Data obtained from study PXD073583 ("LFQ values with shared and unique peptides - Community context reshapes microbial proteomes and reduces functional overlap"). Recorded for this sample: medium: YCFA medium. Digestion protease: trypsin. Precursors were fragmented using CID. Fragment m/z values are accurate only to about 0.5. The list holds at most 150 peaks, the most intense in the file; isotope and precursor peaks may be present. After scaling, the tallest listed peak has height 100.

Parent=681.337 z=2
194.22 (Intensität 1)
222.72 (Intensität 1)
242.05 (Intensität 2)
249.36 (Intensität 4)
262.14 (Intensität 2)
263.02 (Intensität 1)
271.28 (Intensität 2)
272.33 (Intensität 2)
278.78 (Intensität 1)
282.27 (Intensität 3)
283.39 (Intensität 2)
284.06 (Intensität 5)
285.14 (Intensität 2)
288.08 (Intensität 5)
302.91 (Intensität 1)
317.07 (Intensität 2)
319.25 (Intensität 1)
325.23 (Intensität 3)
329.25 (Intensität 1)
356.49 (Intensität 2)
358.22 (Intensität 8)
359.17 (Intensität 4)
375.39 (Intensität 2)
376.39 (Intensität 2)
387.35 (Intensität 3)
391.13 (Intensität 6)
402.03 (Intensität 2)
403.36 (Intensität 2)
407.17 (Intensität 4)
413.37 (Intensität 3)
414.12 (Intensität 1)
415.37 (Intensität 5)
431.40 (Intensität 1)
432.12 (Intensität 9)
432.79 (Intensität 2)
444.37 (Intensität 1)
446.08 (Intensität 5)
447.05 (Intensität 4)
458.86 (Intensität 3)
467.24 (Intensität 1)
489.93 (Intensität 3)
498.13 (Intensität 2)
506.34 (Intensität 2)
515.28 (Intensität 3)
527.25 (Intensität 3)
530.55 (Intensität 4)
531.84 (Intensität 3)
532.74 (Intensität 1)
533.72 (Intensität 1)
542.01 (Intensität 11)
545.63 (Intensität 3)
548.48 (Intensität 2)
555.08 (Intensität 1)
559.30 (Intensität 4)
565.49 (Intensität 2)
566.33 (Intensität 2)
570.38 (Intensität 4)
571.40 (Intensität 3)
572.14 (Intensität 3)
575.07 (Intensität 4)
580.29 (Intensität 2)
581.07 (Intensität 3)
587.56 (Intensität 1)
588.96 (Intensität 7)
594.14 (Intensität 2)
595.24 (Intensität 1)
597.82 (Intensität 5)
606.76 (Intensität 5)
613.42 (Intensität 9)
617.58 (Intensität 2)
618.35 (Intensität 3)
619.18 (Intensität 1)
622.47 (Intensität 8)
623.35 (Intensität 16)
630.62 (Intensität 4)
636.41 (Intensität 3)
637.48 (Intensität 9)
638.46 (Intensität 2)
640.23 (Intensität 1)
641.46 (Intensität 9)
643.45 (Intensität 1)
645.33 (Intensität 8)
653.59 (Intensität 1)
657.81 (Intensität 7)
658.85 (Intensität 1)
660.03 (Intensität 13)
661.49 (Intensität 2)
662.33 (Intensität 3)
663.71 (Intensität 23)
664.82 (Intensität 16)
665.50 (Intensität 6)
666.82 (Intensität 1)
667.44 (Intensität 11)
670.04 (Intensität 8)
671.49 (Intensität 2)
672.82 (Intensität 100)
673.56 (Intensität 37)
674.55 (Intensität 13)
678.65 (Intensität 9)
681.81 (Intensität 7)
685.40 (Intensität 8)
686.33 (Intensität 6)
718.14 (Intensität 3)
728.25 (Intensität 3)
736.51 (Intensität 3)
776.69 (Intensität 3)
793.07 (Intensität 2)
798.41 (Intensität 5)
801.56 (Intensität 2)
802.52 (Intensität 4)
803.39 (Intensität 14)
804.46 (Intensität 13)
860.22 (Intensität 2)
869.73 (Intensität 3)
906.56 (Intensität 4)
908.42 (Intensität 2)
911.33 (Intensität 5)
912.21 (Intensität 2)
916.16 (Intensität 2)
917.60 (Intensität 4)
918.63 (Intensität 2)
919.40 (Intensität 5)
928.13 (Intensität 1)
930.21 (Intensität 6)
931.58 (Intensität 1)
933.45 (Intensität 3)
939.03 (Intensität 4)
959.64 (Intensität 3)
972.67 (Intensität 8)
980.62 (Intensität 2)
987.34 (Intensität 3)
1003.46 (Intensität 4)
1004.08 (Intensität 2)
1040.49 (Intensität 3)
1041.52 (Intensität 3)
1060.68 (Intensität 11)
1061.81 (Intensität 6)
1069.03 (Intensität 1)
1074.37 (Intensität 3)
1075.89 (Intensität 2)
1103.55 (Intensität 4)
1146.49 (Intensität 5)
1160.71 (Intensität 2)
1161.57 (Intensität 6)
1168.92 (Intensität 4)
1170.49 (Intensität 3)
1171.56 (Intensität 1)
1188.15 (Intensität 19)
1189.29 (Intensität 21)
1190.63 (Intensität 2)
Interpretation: DWGSIEQ(deam)LGSIR (95%)
Modified residues: deamidation on Q7; Elemental formula: C59H92N16O21; Share of listed intensity explained: 22%; Backbone bonds with an ion: 6 of 11; Source protein: DUF3048 domain-containing protein (SAMN02745229_01244, A0A1M5X2G3); Species: Butyrivibrio fibrisolvens
Fragment annotation: 284.06 b2-H2O, 358.22 y3-NH3, 432.12 y4, 446.08 b4, 559.30 b5, 672.82 prec-H2O(2+), 803.39 y7, 987.34 b9, 1060.68 y10, 1061.81 y10 isotope, 1074.37 b10, 1170.49 b11-NH3, 1171.56 b11-NH3 isotope